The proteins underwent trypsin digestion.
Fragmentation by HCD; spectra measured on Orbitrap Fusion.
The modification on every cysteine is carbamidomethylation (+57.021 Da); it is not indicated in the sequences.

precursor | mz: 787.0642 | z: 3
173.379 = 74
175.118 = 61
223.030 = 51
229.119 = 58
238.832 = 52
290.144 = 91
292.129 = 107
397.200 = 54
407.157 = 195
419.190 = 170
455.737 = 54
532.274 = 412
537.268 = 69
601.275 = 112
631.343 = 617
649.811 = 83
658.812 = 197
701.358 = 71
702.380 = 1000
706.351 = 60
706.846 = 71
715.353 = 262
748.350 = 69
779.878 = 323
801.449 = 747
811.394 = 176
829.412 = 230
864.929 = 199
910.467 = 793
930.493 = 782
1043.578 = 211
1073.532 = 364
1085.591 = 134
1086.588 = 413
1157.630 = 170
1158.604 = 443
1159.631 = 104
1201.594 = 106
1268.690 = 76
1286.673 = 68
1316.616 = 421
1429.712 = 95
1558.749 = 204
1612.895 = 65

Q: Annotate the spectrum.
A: y1 +R at 175.118 | y2 +D at 290.144 | y3 +E at 419.190 | y4 +L at 532.274 | y5 +V at 631.343 | y6 +A at 702.380 | y7 +V at 801.449 | y8 +E at 930.493 | y9 +L at 1043.578 | y10 +D at 1158.604 | y11 +Q at 1286.673 | b7 at 811.394 | b8 +V at 910.467 | b8 2+ at 455.737 | b9 +Y at 1073.532 | b9 2+ at 537.268 | b10 +Q at 1201.594 | b11 +D at 1316.616 | b11 2+ at 658.812 | b12 +L at 1429.712 | b12 2+ at 715.353 | b13 +E at 1558.749 | b13 2+ at 779.878 | b14 2+ +V at 829.412 | b15 2+ +A at 864.929 | b5-H2O 2+ at 292.129 | b7-H2O 2+ at 397.200 | b11-H2O 2+ at 649.811 | b12-H2O 2+ at 706.351 | b12-NH3 2+ at 706.846 | int(DL) at 229.119 | int(YQD) at 407.157

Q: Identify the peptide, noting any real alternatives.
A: {"GEEERPLVYQDLEVAVLEDR": 0.99}

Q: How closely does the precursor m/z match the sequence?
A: The expected m/z is 787.0640, making the error +0.2 ppm.

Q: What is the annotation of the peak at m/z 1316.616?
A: Identity of m/z 1316.616: b11 - the first 11 residues (GEEERPLVYQD), charge 1+.

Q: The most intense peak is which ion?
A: The signal at m/z 702.380 is annotated y6: the last 6 residues (AVLEDR), charge 1+.